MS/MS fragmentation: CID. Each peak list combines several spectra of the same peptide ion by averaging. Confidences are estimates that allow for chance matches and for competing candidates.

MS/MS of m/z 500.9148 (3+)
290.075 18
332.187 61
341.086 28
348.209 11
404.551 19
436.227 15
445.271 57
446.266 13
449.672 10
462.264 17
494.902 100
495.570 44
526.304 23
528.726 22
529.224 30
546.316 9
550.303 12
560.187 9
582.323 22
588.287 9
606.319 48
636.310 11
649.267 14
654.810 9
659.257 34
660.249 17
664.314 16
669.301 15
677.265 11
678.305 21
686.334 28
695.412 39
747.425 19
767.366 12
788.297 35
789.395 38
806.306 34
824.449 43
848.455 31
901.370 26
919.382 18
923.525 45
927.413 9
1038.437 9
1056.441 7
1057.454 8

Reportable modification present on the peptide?
Yes, as follows: carbamidomethylation on C2 and carbamidomethylation on C3.

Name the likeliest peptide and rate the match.
EC[+57.0215]C[+57.0215]KVEIHIGGAK (99%)

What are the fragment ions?
494.902 is parent-H2O+++, 332.187 is y4, 445.271 is y5, 606.319 is y11++, 923.525 is y9, 824.449 is y8, 695.412 is y7, 788.297 is b6-H2O, 806.306 is b6, 659.257 is b5-H2O, 686.334 is y12++, 901.370 is b7-H2O, 526.304 is y10++, 528.726 is b8++, 582.323 is y6, 404.551 is y11+++, 919.382 is b7, 290.075 is b2, 462.264 is y9++, 660.249 is b5-NH3, 669.301 is b12-NH3++, 649.267 is a5, 677.265 is b5, 348.209 is y7++, 1038.437 is b8-H2O, 560.187 is b4-H2O, 1057.454 is b8 isotope, 1056.441 is b8